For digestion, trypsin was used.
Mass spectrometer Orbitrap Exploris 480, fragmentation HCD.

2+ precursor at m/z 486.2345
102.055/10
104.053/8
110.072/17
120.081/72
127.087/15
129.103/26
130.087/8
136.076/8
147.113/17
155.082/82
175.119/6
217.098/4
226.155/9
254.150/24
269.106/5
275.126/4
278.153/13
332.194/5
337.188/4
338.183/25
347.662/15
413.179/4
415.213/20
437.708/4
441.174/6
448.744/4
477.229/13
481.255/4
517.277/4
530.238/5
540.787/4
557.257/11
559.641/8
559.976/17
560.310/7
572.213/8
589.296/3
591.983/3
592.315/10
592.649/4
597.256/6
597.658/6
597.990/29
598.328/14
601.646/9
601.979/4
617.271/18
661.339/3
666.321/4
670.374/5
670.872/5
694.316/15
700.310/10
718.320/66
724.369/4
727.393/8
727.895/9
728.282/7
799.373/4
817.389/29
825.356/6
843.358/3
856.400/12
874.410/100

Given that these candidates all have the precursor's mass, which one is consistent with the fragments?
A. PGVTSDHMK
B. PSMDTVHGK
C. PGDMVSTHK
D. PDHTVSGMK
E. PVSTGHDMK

PGVTSDHMK, candidate A. Matched fragment ions of the b and y series: 16 for A, 5 for B, 7 for C, 8 for D and 9 for E.

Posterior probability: 0.99
Fragment matches: [(874.410, "y8"), (155.082, "b2"), (718.320, "y6"), (817.389, "y7"), (129.103, "y1-H2O"), (254.150, "b3"), (415.213, "y3"), (617.271, "y5"), (147.113, "y1"), (110.072, "imm(H)"), (347.662, "b7^2"), (127.087, "a2"), (694.316, "b7"), (278.153, "y2"), (477.229, "parent-H2O^2"), (856.400, "y8-H2O"), (557.257, "b6"), (700.310, "y6-H2O"), (226.155, "a3"), (130.087, "y1-NH3"), (104.053, "imm(M)"), (441.174, "internal TSDH"), (825.356, "b8"), (269.106, "internal HM"), (530.238, "y4"), (437.708, "y8^2"), (666.321, "a7"), (337.188, "b4-H2O"), (413.179, "b8^2"), (799.373, "y7-H2O")]